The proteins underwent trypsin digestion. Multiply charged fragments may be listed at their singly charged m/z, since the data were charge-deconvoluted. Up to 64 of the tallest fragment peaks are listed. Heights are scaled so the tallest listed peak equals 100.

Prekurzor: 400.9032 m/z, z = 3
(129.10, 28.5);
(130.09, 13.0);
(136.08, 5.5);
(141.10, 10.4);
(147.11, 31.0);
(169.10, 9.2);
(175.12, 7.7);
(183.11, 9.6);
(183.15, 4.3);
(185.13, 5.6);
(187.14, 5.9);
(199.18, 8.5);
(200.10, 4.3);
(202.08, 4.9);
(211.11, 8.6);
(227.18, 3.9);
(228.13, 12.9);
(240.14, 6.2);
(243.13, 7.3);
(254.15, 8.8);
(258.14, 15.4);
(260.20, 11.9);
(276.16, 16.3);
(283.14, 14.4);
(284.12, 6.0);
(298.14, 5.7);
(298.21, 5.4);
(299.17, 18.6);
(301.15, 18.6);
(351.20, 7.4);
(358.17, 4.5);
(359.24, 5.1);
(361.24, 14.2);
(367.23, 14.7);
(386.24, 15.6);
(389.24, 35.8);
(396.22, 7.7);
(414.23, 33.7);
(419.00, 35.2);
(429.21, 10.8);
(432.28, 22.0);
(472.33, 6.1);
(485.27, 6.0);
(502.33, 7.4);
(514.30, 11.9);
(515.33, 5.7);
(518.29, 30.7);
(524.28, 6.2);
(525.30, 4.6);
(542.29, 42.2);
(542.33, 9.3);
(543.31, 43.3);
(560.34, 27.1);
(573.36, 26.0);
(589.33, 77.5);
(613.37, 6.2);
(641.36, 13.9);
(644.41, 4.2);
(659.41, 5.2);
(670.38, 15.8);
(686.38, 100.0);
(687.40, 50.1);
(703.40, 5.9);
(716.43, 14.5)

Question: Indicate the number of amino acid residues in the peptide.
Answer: Length: 12 residues.

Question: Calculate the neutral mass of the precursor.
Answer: It comes to 1199.688 Da, via (m/z − 1.00728) × 3.

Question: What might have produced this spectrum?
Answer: KGDIAGVQATIK
How sure: 99%

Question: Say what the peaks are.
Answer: 129.10 is y1-18, 130.09 is y1-17, 147.11 is y1, 169.10 is b2-17, 228.13 is internal AGV, 260.20 is y2, 283.14 is b3-18, 284.12 is b3-17, 299.17 is internal VQA, 301.15 is b3, 361.24 is y3, 386.24 is a4, 396.22 is b4-18, 414.23 is b4, 432.28 is y4, 485.27 is b5, 514.30 is a6, 524.28 is b6-18, 542.29 is b6, 542.33 is y5-18, 543.31 is y5-17, 560.34 is y5, 641.36 is b7, 659.41 is y6, 716.43 is y7

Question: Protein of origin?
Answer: Leucine-rich PPR motif-containing protein, mitochondrial (LOC113497831, A0A7E5VYJ3, Trichoplusia ni), residues 256 to 267.